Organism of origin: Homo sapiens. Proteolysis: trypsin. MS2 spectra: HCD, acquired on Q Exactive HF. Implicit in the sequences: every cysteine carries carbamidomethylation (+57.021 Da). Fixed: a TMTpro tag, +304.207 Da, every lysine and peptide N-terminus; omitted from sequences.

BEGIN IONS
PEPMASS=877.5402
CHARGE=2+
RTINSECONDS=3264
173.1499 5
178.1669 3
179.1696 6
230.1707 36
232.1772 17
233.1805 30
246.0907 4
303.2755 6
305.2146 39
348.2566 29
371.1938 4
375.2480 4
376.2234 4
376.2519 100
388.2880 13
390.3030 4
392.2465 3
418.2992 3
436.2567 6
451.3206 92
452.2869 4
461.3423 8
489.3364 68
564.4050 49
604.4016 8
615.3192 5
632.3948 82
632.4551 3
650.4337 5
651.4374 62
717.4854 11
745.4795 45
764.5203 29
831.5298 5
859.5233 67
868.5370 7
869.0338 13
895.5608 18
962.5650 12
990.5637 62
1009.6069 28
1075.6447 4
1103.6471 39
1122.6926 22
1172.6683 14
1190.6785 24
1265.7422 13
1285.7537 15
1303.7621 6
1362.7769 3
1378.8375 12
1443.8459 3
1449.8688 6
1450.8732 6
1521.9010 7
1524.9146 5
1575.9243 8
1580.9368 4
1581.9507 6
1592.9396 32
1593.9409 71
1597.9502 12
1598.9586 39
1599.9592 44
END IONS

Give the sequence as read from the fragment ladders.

Given a precursor m/z of 877.5402 and a charge of 2+, the neutral mass equals 1753.066 Da.

y ions, from the C-terminus, starting at water plus a proton (19.018):
y1 451.3206: +432.3028 = K(+304.21)
y2 564.4050: +113.0844 = L/I
y3 651.4374: +87.0324 = S
y4 764.5203: +113.0829 = L/I
y5 895.5608: +131.0405 = M
y6 1009.6069: +114.0461 = N
y7 1122.6926: +113.0857 = L/I
y8 1265.7422: +143.0496 = E(+14.02)
y9 1378.8375: +113.0953 = L/I
Beyond the last y ion, up to the whole peptide (MH+): 375.24 = A with the terminal +304.21

b series, read from the N-terminus, starting from a proton (1.007):
b1 376.2519: +375.2446 = A with the terminal +304.21
b2 489.3364: +113.0845 = L/I
b3 632.3948: +143.0584 = E(+14.02)
b4 745.4795: +113.0847 = L/I
b5 859.5233: +114.0438 = N
b6 990.5637: +131.0404 = M
b7 1103.6471: +113.0834 = L/I
b8 1190.6785: +87.0314 = S
b9 1303.7621: +113.0836 = L/I
From the last b ion to the whole peptide (MH+, less water): 432.30 = K(+304.21)

It matches ALE[+14.0157]LNMLSLK, which is 1753.067 Da by calculation. These steps cannot tell L from I.

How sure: fairly high
Ions assigned: int NM 246.0907, tag ion 305.2146, a1 348.2566, int E[+14.0157]LN 371.1938, b1 376.2519, y1 451.3206, a2 461.3423, b2 489.3364, y2 564.4050, a3 604.4016, b3 632.3948, y3 651.4374, a4 717.4854, b4 745.4795, y4 764.5203, a5 831.5298, b5 859.5233, precursor-H2O++ 868.5370, precursor-NH3++ 869.0338, y5 895.5608, a6 962.5650, b6 990.5637, y6 1009.6069, b7 1103.6471, y7 1122.6926, b8-H2O 1172.6683, b8 1190.6785, y8 1265.7422, b9-H2O 1285.7537, b9 1303.7621, y9 1378.8375